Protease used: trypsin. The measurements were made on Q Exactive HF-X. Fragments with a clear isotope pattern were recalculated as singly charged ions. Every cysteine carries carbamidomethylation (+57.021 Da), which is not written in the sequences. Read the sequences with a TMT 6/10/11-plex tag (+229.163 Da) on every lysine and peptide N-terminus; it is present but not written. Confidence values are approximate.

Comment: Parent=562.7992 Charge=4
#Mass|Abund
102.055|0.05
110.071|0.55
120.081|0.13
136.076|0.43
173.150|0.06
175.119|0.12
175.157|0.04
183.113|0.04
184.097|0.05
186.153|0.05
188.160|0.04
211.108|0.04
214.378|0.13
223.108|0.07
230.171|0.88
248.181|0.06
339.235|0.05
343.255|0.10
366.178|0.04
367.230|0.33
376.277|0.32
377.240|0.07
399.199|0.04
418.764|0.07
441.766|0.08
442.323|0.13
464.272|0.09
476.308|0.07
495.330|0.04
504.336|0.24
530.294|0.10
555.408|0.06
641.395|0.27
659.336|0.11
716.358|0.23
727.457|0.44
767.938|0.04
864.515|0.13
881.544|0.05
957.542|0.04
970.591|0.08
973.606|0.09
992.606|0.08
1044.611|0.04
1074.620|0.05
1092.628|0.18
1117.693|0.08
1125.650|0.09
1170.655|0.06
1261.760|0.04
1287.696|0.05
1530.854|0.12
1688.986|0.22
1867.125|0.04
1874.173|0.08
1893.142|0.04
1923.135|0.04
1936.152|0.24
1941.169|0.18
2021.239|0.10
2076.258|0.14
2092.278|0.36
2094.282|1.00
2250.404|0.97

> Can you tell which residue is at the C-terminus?
That is lysine (K).

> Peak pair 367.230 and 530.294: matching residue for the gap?
The spacing comes out at 163.064. That corresponds to tyrosine (Y), residue mass 163.063.

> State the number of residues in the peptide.
A total of 15 residues.

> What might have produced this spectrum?
- HYEGLSYNVDSLHQK (99%)

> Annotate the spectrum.
102.055 [immonium E]; 110.071 [immonium H]; 136.076 [immonium Y]; 230.171 [whole tag]; 339.235 [a1]; 367.230 [b1]; 376.277 [y1]; 504.336 [y2]; 530.294 [b2]; 641.395 [y3]; 659.336 [b3]; 716.358 [b4]

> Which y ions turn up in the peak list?
y1, y2 and y3.

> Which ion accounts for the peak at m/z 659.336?
The ion at m/z 659.336 is b3, corresponding to the first 3 residues (HYE), charge 1+.

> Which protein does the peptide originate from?
Disintegrin and metalloproteinase domain-containing protein 10 (ADAM10, O14672), residues 31 to 45.